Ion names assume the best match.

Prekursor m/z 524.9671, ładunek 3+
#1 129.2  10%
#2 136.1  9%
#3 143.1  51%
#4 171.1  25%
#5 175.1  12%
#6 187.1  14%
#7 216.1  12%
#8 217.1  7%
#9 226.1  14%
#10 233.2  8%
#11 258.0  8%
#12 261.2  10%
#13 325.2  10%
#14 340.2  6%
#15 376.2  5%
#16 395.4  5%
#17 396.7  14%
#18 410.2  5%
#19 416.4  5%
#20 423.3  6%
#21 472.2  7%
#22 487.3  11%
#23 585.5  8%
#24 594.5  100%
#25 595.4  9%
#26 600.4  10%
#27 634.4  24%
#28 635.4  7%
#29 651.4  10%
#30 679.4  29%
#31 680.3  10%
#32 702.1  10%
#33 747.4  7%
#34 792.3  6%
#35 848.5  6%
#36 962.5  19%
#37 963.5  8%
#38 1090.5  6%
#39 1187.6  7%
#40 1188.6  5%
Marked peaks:
a2	143.1
b2	171.1
y1	175.1
y10^3	396.7
y3	416.4
y4	487.3
y10-H2O^2	585.5
y10^2	594.5
y5	634.4
y5 isotope	635.4
y11^2	651.4
y12^2	702.1
y6	747.4
y7	848.5
y8	962.5
y8 isotope	963.5
y9	1090.5
y10	1187.6
y10 isotope	1188.6
Possible sequences:
1. AVTNPQNTLFAIKR: secure
PTMs: none | Calculated mass: 1571.8784 Da | Error: +0.7 ppm | Cleavages seen: 11 of 13 | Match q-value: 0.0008 | Order not fixed by the main ion series: A1-V2, I12-K13

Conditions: Cleaved with trypsin. Spectra were recorded on Orbitrap Fusion using HCD fragmentation. Fragments were measured at unit resolution, so match them within 0.5 m/z.